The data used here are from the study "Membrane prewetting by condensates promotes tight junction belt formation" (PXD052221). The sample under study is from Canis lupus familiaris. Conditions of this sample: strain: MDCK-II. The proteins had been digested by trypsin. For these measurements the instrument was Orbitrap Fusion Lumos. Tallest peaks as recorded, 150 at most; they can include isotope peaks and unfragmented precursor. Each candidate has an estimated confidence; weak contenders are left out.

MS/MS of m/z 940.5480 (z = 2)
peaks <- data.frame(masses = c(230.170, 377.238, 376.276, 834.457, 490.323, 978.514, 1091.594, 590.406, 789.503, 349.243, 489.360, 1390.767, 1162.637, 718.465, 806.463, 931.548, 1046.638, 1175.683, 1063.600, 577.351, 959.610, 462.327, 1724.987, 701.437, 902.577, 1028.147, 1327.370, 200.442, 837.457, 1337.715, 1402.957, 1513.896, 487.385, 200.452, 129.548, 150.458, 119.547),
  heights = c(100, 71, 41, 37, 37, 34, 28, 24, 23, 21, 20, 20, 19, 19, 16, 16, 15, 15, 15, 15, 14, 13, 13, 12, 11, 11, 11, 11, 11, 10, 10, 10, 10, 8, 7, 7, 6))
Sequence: [+229.1629]-FLSQESGIAQTLK[+229.1629] (0.99)
Modified residues: a TMT 6/10/11-plex tag on the N-terminus and a TMT 6/10/11-plex tag on K13
Explained intensity: 83%
Bond coverage: 12 of 12
Measured neutral mass: 1879.081 Da
Peak labels:
  230.170 cleaved tag
  349.243 a1
  376.276 y1
  377.238 b1
  462.327 a2
  489.360 y2
  490.323 b2
  577.351 b3
  590.406 y3
  701.437 y4-NH3
  718.465 y4
  789.503 y5
  806.463 a5
  834.457 b5
  902.577 y6
  931.548 p-H2O++
  959.610 y7
  978.514 b7
  1046.638 y8
  1063.600 a8
  1091.594 b8
  1162.637 b9
  1175.683 y9
  1390.767 y11